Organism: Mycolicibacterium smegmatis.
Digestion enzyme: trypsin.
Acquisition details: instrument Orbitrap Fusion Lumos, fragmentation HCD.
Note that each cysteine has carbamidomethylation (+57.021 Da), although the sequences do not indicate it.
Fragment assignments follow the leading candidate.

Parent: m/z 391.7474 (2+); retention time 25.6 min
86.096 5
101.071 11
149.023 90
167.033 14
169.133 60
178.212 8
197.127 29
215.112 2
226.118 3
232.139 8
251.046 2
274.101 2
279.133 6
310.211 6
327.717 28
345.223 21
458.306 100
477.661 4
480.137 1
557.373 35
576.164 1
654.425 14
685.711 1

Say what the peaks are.
| m/z | ion |
|---|---|
| 86.096 | L/I immonium |
| 101.071 | a2+ |
| 169.133 | internal-PV-CO |
| 197.127 | internal-PV |
| 215.112 | y2-NH3+ |
| 226.118 | b3+ |
| 232.139 | y2+ |
| 310.211 | internal-PVL |
| 327.717 | y6++ |
| 345.223 | y3+ |
| 458.306 | y4+ |
| 557.373 | y5+ |
| 654.425 | y6+ |

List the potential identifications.
GAPVLIGR - secure